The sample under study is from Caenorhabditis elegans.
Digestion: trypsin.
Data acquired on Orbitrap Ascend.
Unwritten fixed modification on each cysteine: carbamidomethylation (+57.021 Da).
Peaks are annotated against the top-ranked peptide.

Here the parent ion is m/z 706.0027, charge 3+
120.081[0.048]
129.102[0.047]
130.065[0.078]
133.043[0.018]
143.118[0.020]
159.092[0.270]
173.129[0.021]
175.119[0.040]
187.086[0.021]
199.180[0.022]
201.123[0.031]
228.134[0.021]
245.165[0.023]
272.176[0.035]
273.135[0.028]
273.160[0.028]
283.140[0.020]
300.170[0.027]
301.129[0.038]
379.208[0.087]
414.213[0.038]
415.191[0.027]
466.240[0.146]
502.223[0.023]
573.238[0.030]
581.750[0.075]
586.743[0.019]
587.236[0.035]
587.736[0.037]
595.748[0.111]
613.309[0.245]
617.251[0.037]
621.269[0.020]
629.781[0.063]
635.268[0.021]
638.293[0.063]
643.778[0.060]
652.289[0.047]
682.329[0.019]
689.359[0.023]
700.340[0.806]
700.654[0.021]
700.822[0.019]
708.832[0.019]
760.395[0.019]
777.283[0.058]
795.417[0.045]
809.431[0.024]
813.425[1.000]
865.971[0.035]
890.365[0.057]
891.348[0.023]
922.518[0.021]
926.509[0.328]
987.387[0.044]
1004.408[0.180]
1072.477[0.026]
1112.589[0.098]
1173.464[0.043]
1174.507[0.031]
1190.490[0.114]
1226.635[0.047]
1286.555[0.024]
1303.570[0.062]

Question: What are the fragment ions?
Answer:
- 175.12: y1
- 379.21: y3
- 466.24: y4
- 613.31: y5
- 700.34: y6
- 813.43: y7
- 926.51: y8
- 1112.59: y9
- 1226.64: y10
- 300.17: b3
- 415.19: b4
- 502.22: b5
- 617.25: b6
- 777.28: b7
- 890.37: b8
- 1004.41: b9
- 1190.49: b10
- 595.75: b10 2+
- 1303.57: b11
- 652.29: b11 2+
- 708.83: b12 2+
- 682.33: y6-H2O
- 795.42: y7-H2O
- 283.14: b3-NH3
- 987.39: b9-NH3
- 1173.46: b10-NH3
- 586.74: b10-H2O 2+
- 587.24: b10-NH3 2+
- 1286.56: b11-NH3
- 643.78: b11-NH3 2+
- 173.13: internal LS-CO
- 201.12: internal LS
- 228.13: internal LN
- 273.14: internal NW-CO
- 301.13: internal NW
- 414.21: internal LNW
- 120.08: Imm-F
- 133.04: Imm-C(cam)
- 159.09: Imm-W
- 587.74: b10-NH3 2+ isotope

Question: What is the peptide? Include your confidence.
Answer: GNKDSDCLNWLLSFSGFR - very strong, 99%